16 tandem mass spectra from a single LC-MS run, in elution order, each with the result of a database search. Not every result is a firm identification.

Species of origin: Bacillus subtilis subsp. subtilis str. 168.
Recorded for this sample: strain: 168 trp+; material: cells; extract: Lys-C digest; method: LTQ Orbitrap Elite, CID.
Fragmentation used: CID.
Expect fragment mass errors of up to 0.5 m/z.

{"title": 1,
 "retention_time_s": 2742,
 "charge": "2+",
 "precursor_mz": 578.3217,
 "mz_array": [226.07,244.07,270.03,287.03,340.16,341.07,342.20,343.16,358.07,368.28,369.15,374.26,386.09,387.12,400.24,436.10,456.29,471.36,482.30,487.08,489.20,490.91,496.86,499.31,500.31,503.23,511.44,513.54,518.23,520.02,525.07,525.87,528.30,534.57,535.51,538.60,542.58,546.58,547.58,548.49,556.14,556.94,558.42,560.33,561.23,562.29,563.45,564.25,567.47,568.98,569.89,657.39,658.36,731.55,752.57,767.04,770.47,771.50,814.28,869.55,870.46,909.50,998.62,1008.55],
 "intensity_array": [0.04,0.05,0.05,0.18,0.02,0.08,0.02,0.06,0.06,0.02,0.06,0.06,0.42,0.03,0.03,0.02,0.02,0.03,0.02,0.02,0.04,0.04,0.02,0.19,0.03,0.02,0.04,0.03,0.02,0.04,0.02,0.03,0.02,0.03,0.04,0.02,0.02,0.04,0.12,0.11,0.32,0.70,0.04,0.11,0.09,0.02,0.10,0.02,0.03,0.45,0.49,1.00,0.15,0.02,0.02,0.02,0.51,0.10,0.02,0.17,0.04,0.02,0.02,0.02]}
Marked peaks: 374.26: y3 +VKK; 489.20: y4 +D; 560.33: y5 +A; 657.39: y6 +P; 770.47: y7 +L; 869.55: y8 +V; 998.62: y9 +E; 287.03: b2 +[Carbamyl]-NE; 386.09: b3 +V; 499.31: b4 +L; 270.03: b2-NH3; 369.15: b3-NH3; 482.30: b4-NH3; 358.07: a3; 568.98: precursor-H2O 2+; 387.12: b3 isotope; 500.31: b4 isotope; 658.36: y6 isotope; 771.50: y7 isotope; 870.46: y8 isotope
Potential peptides: {"[Carbamyl]-NEVLPADVKK": "75%"}

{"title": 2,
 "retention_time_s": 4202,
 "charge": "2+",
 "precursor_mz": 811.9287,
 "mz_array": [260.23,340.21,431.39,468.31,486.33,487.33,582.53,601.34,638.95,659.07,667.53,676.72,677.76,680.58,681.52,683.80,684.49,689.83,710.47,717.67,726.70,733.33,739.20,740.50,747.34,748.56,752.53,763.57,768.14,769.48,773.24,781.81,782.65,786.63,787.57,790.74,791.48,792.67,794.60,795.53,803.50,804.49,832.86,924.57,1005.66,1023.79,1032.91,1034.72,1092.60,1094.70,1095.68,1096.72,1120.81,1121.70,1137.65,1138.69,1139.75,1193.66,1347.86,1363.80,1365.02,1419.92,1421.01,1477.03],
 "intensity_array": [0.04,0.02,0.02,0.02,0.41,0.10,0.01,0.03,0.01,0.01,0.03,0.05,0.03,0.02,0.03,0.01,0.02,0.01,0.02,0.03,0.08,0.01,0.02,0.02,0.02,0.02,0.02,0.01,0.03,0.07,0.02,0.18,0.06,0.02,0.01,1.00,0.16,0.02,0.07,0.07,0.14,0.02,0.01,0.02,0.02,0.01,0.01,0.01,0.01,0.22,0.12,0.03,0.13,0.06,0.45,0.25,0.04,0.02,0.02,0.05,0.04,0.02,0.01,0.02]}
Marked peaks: 260.23: y2 +IK; 486.33: y4 +PE; 601.34: y5 +D; 1137.65: b9; 1363.80: b11 +PE; 681.52: y11-H2O 2+; 1120.81: b9-NH3; 487.33: y4 isotope; 1121.70: b9-NH3 isotope; 1138.69: b9 isotope
Potential peptides: {"[Carbamyl]-VTFKREAFDPEIK": "85%"}

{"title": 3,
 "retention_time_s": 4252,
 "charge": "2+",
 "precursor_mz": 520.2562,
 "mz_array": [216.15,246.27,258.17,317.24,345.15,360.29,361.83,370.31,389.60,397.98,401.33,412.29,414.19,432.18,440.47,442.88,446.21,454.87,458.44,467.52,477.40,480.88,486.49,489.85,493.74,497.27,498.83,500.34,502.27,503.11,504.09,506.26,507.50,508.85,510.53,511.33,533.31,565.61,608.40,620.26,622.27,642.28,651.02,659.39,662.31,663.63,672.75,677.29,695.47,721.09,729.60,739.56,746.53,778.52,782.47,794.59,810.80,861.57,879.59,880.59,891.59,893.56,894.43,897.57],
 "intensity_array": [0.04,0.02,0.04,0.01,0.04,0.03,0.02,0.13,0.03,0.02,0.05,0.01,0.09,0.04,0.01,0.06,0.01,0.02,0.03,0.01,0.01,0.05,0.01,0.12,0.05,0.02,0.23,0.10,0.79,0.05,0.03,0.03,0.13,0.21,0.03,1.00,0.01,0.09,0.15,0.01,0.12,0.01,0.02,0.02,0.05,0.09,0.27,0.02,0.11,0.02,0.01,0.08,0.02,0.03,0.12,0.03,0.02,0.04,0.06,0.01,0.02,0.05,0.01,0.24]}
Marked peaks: 360.29: y3 +NVK; 507.50: y4 +F; 608.40: y5 +T; 695.47: y6 +S; 782.47: y7 +S; 897.57: y8 +D; 258.17: b2 +[Carbamyl]-VD; 345.15: b3 +S; 432.18: b4 +S; 893.56: b8; 879.59: y8-H2O; 414.19: b4-H2O; 662.31: b6-H2O; 511.33: precursor-H2O 2+; 894.43: b8 isotope
Potential peptides: {"[Carbamyl]-VDSSTFNVK": "85%"}

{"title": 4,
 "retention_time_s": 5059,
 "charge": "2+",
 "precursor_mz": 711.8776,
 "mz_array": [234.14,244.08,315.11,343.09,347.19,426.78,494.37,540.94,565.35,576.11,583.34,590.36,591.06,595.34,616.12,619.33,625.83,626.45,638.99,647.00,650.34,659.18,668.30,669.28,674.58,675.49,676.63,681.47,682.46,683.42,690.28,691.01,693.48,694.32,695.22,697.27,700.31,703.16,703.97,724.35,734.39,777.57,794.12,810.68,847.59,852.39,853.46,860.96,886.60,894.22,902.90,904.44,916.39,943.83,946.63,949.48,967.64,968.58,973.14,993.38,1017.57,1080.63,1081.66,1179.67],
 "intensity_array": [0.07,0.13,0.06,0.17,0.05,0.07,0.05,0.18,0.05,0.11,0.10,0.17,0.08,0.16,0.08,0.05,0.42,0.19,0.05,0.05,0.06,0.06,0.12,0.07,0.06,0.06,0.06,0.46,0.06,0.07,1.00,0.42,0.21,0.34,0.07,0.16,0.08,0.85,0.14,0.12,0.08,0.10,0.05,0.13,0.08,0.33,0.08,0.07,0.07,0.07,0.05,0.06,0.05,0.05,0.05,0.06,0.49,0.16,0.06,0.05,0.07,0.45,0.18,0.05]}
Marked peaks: 234.14: y2 +SK; 347.19: y3 +L; 494.37: y4 +F; 595.34: y5 +T; 724.35: y6 +E; 852.39: y7 +K; 426.78: y7 2+; 967.64: y8 +D; 1080.63: y9 +I; 540.94: y9 2+; 1179.67: y10 +V; 590.36: y10 2+; 625.83: y11 2+ +A; 244.08: b2 +[Carbamyl]-EA; 343.09: b3 +V; 949.48: y8-H2O; 315.11: a3; 703.16: precursor-H2O 2+; 853.46: y7 isotope; 968.58: y8 isotope; 1081.66: y9 isotope
Potential peptides: {"[Carbamyl]-EAVIDKETFLSK": "90%"}

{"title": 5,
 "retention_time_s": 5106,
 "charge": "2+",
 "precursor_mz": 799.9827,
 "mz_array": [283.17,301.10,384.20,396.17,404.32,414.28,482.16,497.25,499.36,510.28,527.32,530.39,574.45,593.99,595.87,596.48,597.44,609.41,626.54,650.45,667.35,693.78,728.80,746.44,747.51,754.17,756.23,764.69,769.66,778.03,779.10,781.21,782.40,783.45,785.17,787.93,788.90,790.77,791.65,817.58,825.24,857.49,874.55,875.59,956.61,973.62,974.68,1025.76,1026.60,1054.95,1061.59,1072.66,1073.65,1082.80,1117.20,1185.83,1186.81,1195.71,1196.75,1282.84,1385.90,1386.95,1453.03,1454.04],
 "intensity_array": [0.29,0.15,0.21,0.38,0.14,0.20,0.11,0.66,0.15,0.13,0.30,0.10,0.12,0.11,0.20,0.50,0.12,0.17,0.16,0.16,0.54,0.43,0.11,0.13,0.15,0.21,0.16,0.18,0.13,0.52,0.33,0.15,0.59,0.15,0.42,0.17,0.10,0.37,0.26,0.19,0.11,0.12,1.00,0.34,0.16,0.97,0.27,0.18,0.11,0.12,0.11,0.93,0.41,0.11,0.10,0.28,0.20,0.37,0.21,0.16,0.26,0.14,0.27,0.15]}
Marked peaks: 404.32: y4; 574.45: y6 +GI; 817.58: y8 +SR; 874.55: y9 +G; 973.62: y10 +V; 1072.66: y11 +V; 1185.83: y12 +I; 1385.90: y14 +SL; 693.78: y14 2+; 301.10: b3 +[Carbamidomethyl]-GVS; 414.28: b4 +L; 527.32: b5 +I; 626.54: b6 +V; 782.40: b8 +VG; 1025.76: b10 +SR; 1082.80: b11 +G; 1195.71: b12 +I; 1282.84: b13 +S; 1453.03: b15 +GL; 857.49: y9-NH3; 956.61: y10-NH3; 283.17: b3-H2O; 396.17: b4-H2O; 499.36: a5 or y5-H2O; 790.77: precursor-H2O 2+; 783.45: b8 isotope; 875.59: y9 isotope; 974.68: y10 isotope; 1026.60: b10 isotope; 1073.65: y11 isotope; 1186.81: y12 isotope; 1196.75: b12 isotope; 1386.95: y14 isotope; 1454.04: b15 isotope
Potential peptides: {"[Carbamidomethyl]-GVSLIVVGSRGISGLK": "70%"}

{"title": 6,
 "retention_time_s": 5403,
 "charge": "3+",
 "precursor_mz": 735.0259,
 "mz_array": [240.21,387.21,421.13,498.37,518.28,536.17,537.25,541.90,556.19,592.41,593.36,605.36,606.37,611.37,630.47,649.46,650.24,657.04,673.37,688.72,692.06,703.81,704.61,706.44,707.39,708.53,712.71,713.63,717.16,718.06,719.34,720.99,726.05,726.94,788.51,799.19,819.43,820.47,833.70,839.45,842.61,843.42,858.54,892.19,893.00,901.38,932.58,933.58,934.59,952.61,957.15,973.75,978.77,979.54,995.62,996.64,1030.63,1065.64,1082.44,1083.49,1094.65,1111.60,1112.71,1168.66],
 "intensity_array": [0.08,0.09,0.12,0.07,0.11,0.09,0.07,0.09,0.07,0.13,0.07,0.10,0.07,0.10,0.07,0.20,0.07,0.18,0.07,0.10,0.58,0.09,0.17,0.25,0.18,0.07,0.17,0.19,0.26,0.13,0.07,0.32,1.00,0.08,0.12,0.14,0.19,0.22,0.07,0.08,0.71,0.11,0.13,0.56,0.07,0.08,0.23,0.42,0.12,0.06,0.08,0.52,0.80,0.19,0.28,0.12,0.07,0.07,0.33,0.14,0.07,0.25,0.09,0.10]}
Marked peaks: 692.06: y11 2+; 799.19: y13 2+ +VD; 842.61: y14 2+ +S; 892.19: y15 2+ +V; 973.75: y16 2+ +Y; 649.46: y16 3+; 421.13: b3 +[Carbamyl]-TLY; 706.44: b6 +VSV; 713.63: b12 2+; 978.77: b16 2+; 240.21: b2-H2O
Potential peptides: {"[Carbamyl]-TLYVSVDPYMRGRMQDTK": "35%"}

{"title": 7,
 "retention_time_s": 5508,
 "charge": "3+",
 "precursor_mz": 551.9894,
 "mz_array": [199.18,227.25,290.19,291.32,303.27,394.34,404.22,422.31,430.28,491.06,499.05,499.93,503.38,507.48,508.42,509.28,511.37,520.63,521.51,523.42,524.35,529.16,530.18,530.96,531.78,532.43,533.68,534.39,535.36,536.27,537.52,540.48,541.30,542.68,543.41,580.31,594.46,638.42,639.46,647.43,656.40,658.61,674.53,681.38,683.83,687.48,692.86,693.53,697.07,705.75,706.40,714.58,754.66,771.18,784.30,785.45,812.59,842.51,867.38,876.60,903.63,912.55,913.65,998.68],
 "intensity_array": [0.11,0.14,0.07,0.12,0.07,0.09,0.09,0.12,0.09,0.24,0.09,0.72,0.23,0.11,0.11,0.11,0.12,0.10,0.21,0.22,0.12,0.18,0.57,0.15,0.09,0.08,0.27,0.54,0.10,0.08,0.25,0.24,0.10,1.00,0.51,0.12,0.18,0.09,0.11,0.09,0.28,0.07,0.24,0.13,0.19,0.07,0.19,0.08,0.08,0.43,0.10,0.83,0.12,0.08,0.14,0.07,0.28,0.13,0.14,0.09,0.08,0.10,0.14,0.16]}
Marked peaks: 303.27: y3 +GVK; 404.22: y4 +T; 503.38: y5 +V; 674.53: y6 +K[Carbamyl]; 394.34: y7 2+ +I; 998.68: y9 +PN; 499.93: y9 2+; 714.58: y13 2+; 771.18: y14 2+ +L; 227.25: b2 +IL; 656.40: b6; 754.66: b14 2+; 638.42: b6-H2O; 199.18: a2; 491.06: b9 2+ or y9-H2O 2+
Potential peptides: {"ILSDLNPNIK[Carbamyl]VTGVK": "90%"}

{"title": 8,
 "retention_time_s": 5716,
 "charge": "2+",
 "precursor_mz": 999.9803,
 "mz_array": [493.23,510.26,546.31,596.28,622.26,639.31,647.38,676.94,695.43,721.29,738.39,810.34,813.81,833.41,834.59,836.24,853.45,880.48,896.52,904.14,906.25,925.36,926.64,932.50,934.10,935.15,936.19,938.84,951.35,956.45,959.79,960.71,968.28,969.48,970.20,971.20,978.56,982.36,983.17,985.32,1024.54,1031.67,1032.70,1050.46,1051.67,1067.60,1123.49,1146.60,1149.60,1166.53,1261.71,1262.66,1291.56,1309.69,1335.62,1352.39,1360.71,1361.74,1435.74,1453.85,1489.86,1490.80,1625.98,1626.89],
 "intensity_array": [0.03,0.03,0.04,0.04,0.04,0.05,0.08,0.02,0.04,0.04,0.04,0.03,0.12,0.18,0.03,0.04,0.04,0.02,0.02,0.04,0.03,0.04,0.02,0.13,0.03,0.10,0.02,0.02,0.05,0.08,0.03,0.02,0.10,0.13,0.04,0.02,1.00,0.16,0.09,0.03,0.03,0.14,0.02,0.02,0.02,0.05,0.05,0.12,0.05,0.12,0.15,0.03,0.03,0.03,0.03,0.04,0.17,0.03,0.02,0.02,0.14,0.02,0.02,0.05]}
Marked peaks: 546.31: y6; 647.38: y7 +T; 833.41: y8 +W; 932.50: y9 +V; 1031.67: y10 +V; 1146.60: y11 +D; 1261.71: y12 +D; 1360.71: y13 +V; 1489.86: y14 +E; 1626.89: y15 +H; 935.15: y18 2+ +GNA; 510.26: b5; 639.31: b6 +E; 738.39: b7 +V; 853.45: b8 +D; 968.28: b9 +D; 1067.60: b10 +V; 1166.53: b11 +V; 493.23: b5-NH3; 622.26: b6-NH3; 721.29: b7-NH3; 836.24: b8-NH3; 951.35: b9-NH3; 1050.46: b10-NH3; 1149.60: b11-NH3; 1335.62: b12-NH3; 1435.74: b13-H2O; 813.81: y15 2+ or b15 2+; 834.59: y8 isotope; 1032.70: y10 isotope; 1262.66: y12 isotope; 1361.74: y13 isotope; 1490.80: y14 isotope
Potential peptides: {"[Carbamyl]-SGNAHEVDDVVWTTAGGIK": "60%"}

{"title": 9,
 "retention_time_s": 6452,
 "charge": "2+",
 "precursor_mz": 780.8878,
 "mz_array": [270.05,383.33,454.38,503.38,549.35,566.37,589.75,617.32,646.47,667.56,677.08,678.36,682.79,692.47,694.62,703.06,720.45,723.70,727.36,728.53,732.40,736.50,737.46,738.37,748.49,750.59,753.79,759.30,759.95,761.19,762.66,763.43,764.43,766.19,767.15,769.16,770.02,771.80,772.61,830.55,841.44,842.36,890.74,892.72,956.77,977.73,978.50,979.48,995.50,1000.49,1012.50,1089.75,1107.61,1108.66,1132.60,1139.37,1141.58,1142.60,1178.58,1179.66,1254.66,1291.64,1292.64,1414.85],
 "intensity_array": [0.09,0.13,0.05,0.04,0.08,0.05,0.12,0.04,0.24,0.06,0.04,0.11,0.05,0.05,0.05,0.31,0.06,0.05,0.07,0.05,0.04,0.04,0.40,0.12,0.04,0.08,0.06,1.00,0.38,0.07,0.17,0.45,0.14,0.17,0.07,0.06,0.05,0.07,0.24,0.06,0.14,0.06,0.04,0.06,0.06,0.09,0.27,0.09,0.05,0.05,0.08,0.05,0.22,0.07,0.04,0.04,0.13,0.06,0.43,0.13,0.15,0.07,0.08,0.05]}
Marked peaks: 549.35: y4; 678.36: y5 +E; 841.44: y6 +Y; 978.50: y7 +H; 1107.61: y8 +E; 1178.58: y9 +A; 589.75: y9 2+; 1291.64: y10 +I; 646.47: y10 2+; 703.06: y11 2+ +L; 270.05: b2 +[Carbamyl]-IL; 383.33: b3 +I; 454.38: b4 +A; 720.45: b6 +EH; 1012.50: b8 +YE; 1141.58: b9 +E; 1254.66: b10 +L; 1414.85: b11 +C[Carbamidomethyl]; 566.37: b5-NH3; 995.50: b8-NH3; 692.47: a6; 842.36: y6 isotope; 979.48: y7 isotope; 1108.66: y8 isotope; 1142.60: b9 isotope; 1179.66: y9 isotope
Potential peptides: {"[Carbamyl]-ILIAEHYEELC[Carbamidomethyl]K": "85%"}

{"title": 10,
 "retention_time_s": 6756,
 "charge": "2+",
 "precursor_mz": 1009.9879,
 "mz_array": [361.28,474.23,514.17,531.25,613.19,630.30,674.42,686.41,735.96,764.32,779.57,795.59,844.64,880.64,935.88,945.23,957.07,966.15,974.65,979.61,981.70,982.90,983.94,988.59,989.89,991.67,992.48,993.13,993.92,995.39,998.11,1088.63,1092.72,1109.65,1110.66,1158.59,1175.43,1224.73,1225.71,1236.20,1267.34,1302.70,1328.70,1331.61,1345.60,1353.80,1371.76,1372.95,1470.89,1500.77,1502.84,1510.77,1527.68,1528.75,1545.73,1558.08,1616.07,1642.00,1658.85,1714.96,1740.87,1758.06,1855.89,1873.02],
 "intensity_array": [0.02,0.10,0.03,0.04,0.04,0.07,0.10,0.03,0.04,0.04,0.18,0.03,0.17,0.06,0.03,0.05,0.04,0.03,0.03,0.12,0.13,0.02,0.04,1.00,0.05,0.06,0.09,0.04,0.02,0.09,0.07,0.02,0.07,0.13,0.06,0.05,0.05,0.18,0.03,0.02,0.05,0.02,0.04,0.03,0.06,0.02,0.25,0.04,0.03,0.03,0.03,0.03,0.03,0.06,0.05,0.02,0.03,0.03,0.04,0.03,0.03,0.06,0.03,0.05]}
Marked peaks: 361.28: y3 +VDK; 474.23: y4 +L; 674.42: y6 +TV; 844.64: y8 +GI; 981.70: y9 +H; 1109.65: y10 +Q; 1224.73: y11 +D; 1371.76: y12 +F; 686.41: y12 2+; 1470.89: y13 +V; 735.96: y13 2+; 779.57: y14 2+ +S; 880.64: y16 2+ +SD; 945.23: y17 2+ +E; 1175.43: b10; 1345.60: b12 +GI; 1545.73: b14 +TV; 1658.85: b15 +L; 1758.06: b16 +V; 1873.02: b17 +D; 1092.72: y10-NH3; 1353.80: y12-H2O; 531.25: b5-H2O; 630.30: b6-H2O; 1158.59: b10-NH3; 1328.70: b12-NH3; 1527.68: b14-H2O; 1528.75: b14-NH3; 1740.87: b16-NH3; 1855.89: b17-NH3; 1110.66: y10 isotope; 1225.71: y11 isotope; 1372.95: y12 isotope
Potential peptides: {"[Carbamyl]-SESDSVFDQHGITVLVDK": "85%"}

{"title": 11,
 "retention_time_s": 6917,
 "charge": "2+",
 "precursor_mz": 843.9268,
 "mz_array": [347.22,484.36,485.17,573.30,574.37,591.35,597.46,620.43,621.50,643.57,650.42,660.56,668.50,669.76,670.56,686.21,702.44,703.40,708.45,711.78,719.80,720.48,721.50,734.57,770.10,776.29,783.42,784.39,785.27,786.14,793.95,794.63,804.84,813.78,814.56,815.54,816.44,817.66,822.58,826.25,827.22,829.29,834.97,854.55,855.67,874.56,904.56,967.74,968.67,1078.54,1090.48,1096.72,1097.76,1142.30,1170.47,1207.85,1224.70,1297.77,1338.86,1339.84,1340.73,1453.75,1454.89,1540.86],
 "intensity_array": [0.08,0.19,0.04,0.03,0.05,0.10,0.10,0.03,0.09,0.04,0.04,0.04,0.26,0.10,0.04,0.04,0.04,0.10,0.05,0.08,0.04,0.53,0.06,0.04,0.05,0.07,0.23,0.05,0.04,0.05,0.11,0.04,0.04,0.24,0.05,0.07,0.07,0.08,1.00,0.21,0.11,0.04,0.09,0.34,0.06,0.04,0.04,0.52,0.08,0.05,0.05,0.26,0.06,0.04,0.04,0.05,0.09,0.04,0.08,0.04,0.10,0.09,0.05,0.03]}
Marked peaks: 347.22: y3 +LSK; 484.36: y4 +H; 597.46: y5 +L; 668.50: y6 +A; 783.42: y7 +D; 854.55: y8 +A; 967.74: y9 +I; 1096.72: y10 +E; 1224.70: y11 +Q; 1338.86: y12 +N; 669.76: y12 2+; 793.95: y14 2+ +FT; 591.35: b5; 904.56: b8 +EIA; 1090.48: b10 +DA; 1340.73: b12 +LH; 1453.75: b13 +L; 1540.86: b14 +S; 650.42: y6-H2O; 573.30: b5-H2O; 574.37: b5-NH3; 702.44: b6-H2O; 703.40: b6-NH3; 815.54: b7-H2O; 720.48: y13 2+ or b6; 834.97: precursor-H2O 2+; 485.17: y4 isotope; 784.39: y7 isotope; 855.67: y8 isotope; 968.67: y9 isotope; 1097.76: y10 isotope; 1339.84: y12 isotope; 1454.89: b13 isotope
Potential peptides: {"[Carbamyl]-GFTNQEIADALHLSK": "85%"}

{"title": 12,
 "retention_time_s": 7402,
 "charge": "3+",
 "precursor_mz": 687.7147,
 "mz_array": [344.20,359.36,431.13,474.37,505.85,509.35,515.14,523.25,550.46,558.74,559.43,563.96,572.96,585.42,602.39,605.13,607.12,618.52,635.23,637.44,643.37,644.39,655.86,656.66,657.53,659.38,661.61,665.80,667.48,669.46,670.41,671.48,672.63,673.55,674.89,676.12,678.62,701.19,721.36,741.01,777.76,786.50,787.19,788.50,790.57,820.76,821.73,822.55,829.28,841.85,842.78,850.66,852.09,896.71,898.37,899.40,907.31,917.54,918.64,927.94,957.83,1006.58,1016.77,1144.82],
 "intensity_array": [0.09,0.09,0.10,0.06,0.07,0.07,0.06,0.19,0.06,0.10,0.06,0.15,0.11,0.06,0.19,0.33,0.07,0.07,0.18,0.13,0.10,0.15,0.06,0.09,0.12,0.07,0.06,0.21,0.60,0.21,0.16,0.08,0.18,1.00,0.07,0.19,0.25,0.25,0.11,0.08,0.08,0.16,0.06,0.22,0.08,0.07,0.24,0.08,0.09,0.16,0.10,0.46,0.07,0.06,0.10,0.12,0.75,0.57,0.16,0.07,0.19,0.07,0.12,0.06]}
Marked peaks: 359.36: y3 +VLK; 474.37: y4 +D; 602.39: y5 +Q; 788.50: y7 +SV; 917.54: y8 +E; 1016.77: y9 +V; 701.19: y12 2+ +DRL; 786.50: y13 2+ +K[Carbamyl]; 850.66: y14 2+ +Q; 907.31: y15 2+ +I; 605.13: y15 3+; 957.83: y16 2+ +T; 523.25: b8 2+; 1144.82: b9 +V; 572.96: b9 2+; 637.44: b10 2+ +E; 852.09: b14 2+; 585.42: y5-NH3; 344.20: b3-H2O; 644.39: b5-NH3; 563.96: b9-H2O 2+; 643.37: y11 2+ or b5-H2O; 918.64: y8 isotope
Potential peptides: {"FTIQK[Carbamyl]DRLVESVQDVLK": "90%"}

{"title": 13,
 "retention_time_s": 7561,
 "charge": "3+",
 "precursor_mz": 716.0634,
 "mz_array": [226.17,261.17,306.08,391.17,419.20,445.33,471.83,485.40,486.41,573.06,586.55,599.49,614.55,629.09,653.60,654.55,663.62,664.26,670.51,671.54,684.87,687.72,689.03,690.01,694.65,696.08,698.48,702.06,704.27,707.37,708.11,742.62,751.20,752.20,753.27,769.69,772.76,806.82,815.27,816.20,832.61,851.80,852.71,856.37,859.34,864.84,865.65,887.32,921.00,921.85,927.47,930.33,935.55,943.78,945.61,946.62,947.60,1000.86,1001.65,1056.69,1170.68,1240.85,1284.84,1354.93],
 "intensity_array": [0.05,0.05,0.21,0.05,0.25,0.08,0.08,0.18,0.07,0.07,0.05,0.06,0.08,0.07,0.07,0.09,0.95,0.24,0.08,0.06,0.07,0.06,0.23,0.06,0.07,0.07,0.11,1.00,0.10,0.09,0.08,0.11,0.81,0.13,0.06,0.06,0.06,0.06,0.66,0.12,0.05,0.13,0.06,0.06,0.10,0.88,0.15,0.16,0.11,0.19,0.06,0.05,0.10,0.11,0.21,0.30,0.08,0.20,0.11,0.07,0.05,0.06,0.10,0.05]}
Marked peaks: 261.17: y2 +NK; 445.33: y4 +AI; 471.83: y8 2+; 629.09: y11 2+ +QAD; 702.06: y12 2+ +F; 751.20: y13 2+ +P; 815.27: y14 2+ +K; 864.84: y15 2+ +V; 921.00: y16 2+ +I; 614.55: y16 3+; 663.62: y17 3+ +F; 306.08: b2 +[Carbamyl]-DF; 419.20: b3 +I; 851.80: b14 2+; 887.32: b15 2+ +A; 943.78: b16 2+ +I; 1000.86: b17 2+ +N; 391.17: a3
Potential peptides: {"[Carbamyl]-DFIVKPFQADRVLEAINK": "80%"}

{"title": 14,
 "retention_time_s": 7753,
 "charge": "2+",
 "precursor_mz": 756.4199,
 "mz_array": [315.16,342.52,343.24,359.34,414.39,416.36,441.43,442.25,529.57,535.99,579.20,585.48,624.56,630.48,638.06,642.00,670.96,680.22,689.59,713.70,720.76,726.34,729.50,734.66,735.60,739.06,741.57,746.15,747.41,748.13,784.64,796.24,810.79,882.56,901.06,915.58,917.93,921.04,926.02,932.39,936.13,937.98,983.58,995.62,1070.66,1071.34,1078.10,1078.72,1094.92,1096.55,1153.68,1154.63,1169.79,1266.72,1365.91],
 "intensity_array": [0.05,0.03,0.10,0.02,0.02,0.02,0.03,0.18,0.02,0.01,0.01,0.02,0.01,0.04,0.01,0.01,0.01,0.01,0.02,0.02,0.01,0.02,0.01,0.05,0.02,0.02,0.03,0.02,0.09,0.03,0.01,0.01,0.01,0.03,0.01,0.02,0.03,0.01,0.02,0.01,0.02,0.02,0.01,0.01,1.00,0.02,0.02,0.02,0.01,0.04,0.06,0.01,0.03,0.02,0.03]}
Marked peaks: 359.34: y3 +IVK; 416.36: y4 +G; 630.48: y6 +TI; 1070.66: y10; 1169.79: y11 +V; 585.48: y11 2+; 343.24: b3 +[Carbamyl]-GEL; 442.25: b4 +V; 882.56: b8; 983.58: b9 +T; 1096.55: b10 +I; 1153.68: b11 +G; 1266.72: b12 +I; 1365.91: b13 +V; 1078.72: b10-H2O; 315.16: a3; 747.41: precursor-H2O 2+; 1154.63: b11 isotope
Potential peptides: {"[Carbamyl]-GELVPDEVTIGIVK": "85%"}

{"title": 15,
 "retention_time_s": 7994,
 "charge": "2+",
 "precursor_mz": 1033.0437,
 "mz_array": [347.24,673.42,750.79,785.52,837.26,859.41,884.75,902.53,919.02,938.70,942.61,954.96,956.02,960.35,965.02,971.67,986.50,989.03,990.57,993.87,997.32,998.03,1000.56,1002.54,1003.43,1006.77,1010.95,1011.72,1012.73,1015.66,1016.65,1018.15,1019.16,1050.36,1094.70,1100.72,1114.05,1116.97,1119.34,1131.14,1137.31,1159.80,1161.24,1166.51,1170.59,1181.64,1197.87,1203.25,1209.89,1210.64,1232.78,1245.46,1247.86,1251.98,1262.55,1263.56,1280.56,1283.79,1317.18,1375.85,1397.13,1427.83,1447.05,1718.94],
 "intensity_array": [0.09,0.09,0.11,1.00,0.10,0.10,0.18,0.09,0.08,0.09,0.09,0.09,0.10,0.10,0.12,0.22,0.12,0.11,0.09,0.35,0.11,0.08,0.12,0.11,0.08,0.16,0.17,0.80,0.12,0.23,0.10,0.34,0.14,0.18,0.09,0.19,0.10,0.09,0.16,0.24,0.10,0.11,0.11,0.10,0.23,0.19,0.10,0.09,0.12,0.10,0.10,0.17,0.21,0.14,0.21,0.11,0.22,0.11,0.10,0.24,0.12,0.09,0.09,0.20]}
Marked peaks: 347.24: y3 +SLK; 785.52: y7; 884.75: y8 +V; 971.67: y9 +S; 1100.72: y10 +E; 1247.86: y11 +F; 1375.85: y12 +Q; 902.53: y15 2+ +WNK; 1094.70: b8; 1181.64: b9 +S; 1280.56: b10 +V; 1718.94: b14; 673.42: b5-NH3
Potential peptides: {"[Carbamyl]-AFWNKQFESVPELVSLK": "70%", "AFWNK[Carbamyl]QFESVPELVSLK": "15%"}
The peaks do not settle the modification site.

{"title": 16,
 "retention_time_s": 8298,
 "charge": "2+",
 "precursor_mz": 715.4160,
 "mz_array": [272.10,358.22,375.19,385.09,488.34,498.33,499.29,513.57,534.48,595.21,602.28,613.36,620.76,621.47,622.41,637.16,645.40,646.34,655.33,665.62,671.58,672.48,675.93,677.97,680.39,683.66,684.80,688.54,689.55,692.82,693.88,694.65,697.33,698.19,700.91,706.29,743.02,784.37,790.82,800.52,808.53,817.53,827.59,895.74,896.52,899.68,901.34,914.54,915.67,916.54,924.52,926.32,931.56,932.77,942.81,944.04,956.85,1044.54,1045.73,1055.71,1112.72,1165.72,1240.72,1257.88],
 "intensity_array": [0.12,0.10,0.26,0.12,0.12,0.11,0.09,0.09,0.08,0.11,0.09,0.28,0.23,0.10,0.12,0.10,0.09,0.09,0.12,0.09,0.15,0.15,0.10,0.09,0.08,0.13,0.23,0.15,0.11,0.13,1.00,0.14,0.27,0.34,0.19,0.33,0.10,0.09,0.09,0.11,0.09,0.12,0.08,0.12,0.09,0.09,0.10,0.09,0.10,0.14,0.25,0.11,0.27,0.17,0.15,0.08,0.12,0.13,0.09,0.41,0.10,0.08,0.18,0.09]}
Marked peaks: 375.19: y3 +GK[Carbamyl]K; 488.34: y4 +L; 688.54: y6 +SL; 817.53: y7 +E; 916.54: y8 +V; 1257.88: y11 +VEL; 272.10: b3 +TAV; 613.36: b6 +ELV; 1055.71: b10; 1112.72: b11 +G; 358.22: y3-NH3; 800.52: y7-NH3; 1240.72: y11-NH3; 924.52: b9-H2O; 706.29: precursor-H2O 2+
Potential peptides: {"TAVELVESLLGK[Carbamyl]K": "65%", "TAVELVESLLGKK[Carbamyl]": "25%"}
The peaks do not settle the modification site.